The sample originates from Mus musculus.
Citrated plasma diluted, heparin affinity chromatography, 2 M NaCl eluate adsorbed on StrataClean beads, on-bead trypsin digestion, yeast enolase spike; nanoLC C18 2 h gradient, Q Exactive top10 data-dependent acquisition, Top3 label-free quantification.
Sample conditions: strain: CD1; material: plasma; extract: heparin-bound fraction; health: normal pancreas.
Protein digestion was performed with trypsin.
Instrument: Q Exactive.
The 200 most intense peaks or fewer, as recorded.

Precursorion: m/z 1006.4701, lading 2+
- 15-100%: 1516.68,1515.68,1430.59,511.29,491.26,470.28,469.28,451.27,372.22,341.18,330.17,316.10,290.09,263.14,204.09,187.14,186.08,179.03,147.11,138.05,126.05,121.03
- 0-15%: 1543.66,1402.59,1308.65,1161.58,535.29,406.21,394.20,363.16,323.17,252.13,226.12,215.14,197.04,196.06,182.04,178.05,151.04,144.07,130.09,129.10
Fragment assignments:
147.11 → y1 +K
372.22 → y4 +PGA
469.28 → y5 +P
1161.58 → y11
1308.65 → y12 +F
215.14 → b2 +TL
330.17 → b3 +D
1430.59 → b12
1543.66 → b13 +I
129.10 → y1-H2O
130.09 → y1-NH3
187.14 → a2
1402.59 → a12
1515.68 → a13
226.12 → internal-PGA
252.13 → internal-PPG
323.17 → internal-PPGA
363.16 → internal-FNT
470.28 → y5 13C
1516.68 → a13 13C
Shortlist:
  TLDMENFNTEVNIPPGAK with a sodium ion in place of a proton (+21.982 Da); the site is not settled: 40%
Neutral mass: 2010.926 Da